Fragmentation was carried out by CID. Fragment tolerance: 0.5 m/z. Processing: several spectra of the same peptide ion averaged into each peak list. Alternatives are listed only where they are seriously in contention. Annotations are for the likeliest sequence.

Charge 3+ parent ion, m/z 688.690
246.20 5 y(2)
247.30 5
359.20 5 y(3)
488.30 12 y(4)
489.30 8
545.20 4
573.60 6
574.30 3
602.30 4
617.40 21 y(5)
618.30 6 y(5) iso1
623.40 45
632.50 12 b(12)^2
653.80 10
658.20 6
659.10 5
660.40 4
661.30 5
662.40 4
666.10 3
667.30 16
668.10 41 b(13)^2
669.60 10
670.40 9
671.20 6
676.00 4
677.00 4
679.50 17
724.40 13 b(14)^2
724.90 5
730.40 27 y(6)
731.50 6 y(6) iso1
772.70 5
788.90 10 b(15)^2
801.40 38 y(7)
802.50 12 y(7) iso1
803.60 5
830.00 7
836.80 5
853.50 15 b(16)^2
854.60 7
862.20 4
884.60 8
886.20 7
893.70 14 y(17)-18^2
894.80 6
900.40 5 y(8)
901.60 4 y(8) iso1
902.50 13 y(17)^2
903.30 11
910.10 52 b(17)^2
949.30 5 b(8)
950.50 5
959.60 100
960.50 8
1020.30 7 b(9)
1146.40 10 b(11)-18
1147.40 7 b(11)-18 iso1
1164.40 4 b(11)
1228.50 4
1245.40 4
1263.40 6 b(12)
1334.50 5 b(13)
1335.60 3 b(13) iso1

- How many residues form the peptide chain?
  Its length is 19 residues.

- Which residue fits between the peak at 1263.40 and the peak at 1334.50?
  Measured gap 71.10 versus residue mass 71.04: a match to alanine (A).

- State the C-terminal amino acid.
  Residue: lysine (K).

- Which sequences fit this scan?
  FILEGMEEAGSVALEELVK (99%)

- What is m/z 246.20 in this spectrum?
  The m/z 246.20 peak is y(2), meaning the last 2 residues (VK), charge 1+.

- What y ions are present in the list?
  y2, y3, y4, y5, y6, y7, y8 and y17.